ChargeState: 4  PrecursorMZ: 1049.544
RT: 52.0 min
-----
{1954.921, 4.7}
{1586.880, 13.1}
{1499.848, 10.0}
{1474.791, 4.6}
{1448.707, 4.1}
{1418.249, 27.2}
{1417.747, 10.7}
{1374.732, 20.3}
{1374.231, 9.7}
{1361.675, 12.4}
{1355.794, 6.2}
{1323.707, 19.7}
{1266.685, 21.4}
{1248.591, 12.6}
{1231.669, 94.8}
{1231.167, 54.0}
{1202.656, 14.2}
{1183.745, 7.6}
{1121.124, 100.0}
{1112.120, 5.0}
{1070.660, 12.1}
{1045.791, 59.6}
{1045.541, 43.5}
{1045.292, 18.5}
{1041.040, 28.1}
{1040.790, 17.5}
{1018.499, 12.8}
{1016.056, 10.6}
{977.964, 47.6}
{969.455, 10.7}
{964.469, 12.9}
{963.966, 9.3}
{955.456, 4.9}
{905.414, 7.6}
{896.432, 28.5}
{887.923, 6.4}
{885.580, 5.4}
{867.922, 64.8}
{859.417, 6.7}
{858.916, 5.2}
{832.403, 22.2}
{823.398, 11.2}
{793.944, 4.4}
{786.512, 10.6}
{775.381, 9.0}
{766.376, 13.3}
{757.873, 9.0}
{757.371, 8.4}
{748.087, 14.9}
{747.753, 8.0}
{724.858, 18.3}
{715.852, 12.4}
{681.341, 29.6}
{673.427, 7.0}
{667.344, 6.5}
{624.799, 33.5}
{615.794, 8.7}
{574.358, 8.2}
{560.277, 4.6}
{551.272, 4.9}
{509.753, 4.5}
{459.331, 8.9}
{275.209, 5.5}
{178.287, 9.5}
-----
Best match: ISEETHHALTELSTNAGYPITETLSGSGDLGQVLVDAIKK 0.99
Monoisotopic mass: 4194.1332 Da
Cleavages seen: 23 of 39
From protein: Universal stress protein A (uspA, P0AED2)
Residues: 62-101
Taxon: Escherichia coli
Neutral mass: 4194.147 Da
Explained peaks: 275.209: y2+, 459.331: y4+, 509.753: b9++, 551.272: b10-H2O++, 560.277: b10++, 574.358: y5+, 615.794: b11-H2O++, 624.799: b11++, 673.427: y6+, 681.341: b12++, 715.852: b13-H2O++, 724.858: b13++, 747.753: y22+++, 748.087: y22+++ isotope, 766.376: b14-H2O++, 775.381: b14++, 786.512: y7+, 793.944: y16++, 823.398: b15-H2O++, 832.403: b15++, 858.916: b16-H2O++, 859.417: b16-NH3++, 867.922: b16++, 885.580: y8+, 887.923: b17-NH3++, 896.432: b17++, 905.414: b8+, 969.455: b18-NH3++, 977.964: b18++, 1016.056: y20++, 1018.499: b9+, 1045.292: parent-NH3++++, 1045.541: parent-NH3++++ isotope, 1045.791: parent-NH3++++ 2nd isotope, 1070.660: y10+, 1112.120: y22-H2O++, 1121.124: y22++, 1183.745: y11+, 1202.656: y23++, 1231.167: y24++, 1231.669: y24++ isotope, 1248.591: b11+, 1266.685: y25++, 1323.707: y26++, 1355.794: y13+, 1361.675: b12+, 1374.231: y27++, 1374.732: y27++ isotope, 1417.747: y28++, 1418.249: y28++ isotope, 1448.707: b13+, 1499.848: y15+, 1586.880: y16+, 1954.921: b18+

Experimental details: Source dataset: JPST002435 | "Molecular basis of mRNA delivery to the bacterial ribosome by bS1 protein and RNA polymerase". The analysed material came from Escherichia coli. Conditions of this sample: fraction: peptide SEC fraction 5. Peptides were produced with trypsin as the protease. Fragmentation: HCD; instrument: Orbitrap Fusion Lumos.